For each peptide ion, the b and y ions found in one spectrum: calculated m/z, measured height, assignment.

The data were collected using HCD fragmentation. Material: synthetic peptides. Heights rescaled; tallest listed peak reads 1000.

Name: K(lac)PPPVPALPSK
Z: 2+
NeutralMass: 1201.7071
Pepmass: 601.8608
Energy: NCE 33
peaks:
> [147.113, 121] (y1)
> [234.145, 75] (y2)
> [258.163, 34] (y5++)
> [298.176, 199] (b2)
> [306.689, 18] (y6++)
> [331.198, 307] (y3)
> [356.224, 14] (y7++)
> [380.224, 68] (b7++)
> [395.229, 130] (b3)
> [404.750, 40] (y8++)
> [444.282, 42] (y4)
> [453.276, 557] (y9++)
> [501.803, 433] (y10++)
> [591.350, 38] (b5)
> [612.372, 326] (y6)
> [711.440, 25] (y7)
> [759.440, 451] (b7)
> [808.493, 235] (y8)
> [872.524, 70] (b8)
> [905.545, 1000] (y9)
> [1002.598, 105] (y10)

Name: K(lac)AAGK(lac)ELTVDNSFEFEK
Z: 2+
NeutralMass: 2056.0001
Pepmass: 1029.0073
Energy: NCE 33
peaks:
> [147.113, 235] (y1)
> [272.160, 562] (b2)
> [276.155, 158] (y2)
> [343.198, 1000] (b3)
> [400.219, 262] (b4)
> [423.224, 374] (y3)
> [552.266, 322] (y4)
> [600.335, 181] (b5)
> [699.335, 204] (y5)
> [729.378, 119] (b6)
> [786.367, 230] (y6)
> [842.462, 103] (b7)
> [900.410, 428] (y7)
> [1015.437, 601] (y8)
> [1114.505, 302] (y9)
> [1215.553, 744] (y10)
> [1328.637, 467] (y11)
> [1457.679, 416] (y12)
> [1657.796, 87] (y13)
> [1714.817, 158] (y14)
> [1785.854, 141] (y15)

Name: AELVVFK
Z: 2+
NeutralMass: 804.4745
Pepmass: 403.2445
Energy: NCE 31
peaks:
> [147.113, 285] (y1)
> [201.087, 929] (b2)
> [246.663, 13] (y4++)
> [294.181, 739] (y2)
> [303.205, 51] (y5++)
> [314.171, 134] (b3)
> [393.250, 363] (y3)
> [413.239, 37] (b4)
> [492.318, 449] (y4)
> [512.308, 48] (b5)
> [605.402, 1000] (y5)
> [734.445, 136] (y6)

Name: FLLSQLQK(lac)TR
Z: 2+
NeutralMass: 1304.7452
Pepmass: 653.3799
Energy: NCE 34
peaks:
> [175.119, 213] (y1)
> [261.160, 577] (b2)
> [276.167, 96] (y2)
> [374.244, 62] (b3)
> [461.276, 21] (b4)
> [476.283, 160] (y3)
> [604.341, 359] (y4)
> [717.425, 405] (y5)
> [845.484, 273] (y6)
> [932.516, 1000] (y7)
> [1045.600, 823] (y8)
> [1158.684, 35] (y9)

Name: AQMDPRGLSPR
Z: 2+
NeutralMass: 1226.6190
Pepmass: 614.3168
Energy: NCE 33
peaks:
> [175.119, 470] (y1)
> [200.103, 553] (b2)
> [272.172, 128] (y2)
> [331.143, 107] (b3)
> [359.204, 156] (y3)
> [449.249, 406] (y8++)
> [514.769, 465] (y9++)
> [529.309, 201] (y5)
> [897.490, 1000] (y8)
> [1028.531, 336] (y9)

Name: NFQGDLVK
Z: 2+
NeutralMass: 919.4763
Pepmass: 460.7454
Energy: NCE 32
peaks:
> [147.113, 894] (y1)
> [237.650, 11] (y4++)
> [246.181, 264] (y2)
> [262.119, 381] (b2)
> [266.160, 4] (y5++)
> [330.190, 79] (y6++)
> [359.265, 262] (y3)
> [390.177, 129] (b3)
> [403.724, 88] (y7++)
> [447.199, 26] (b4)
> [474.292, 104] (y4)
> [531.314, 992] (y5)
> [562.226, 4] (b5)
> [659.372, 1000] (y6)
> [675.310, 15] (b6)
> [774.378, 12] (b7)
> [806.441, 134] (y7)

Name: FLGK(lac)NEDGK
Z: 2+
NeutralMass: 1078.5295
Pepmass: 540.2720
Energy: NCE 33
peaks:
> [147.113, 96] (y1)
> [204.134, 126] (y2)
> [261.160, 93] (b2)
> [319.161, 66] (y3)
> [381.685, 20] (y6++)
> [448.204, 113] (y4)
> [466.738, 57] (y8++)
> [562.247, 221] (y5)
> [762.363, 76] (y6)
> [819.384, 1000] (y7)
> [876.410, 23] (b7)
> [932.468, 159] (y8)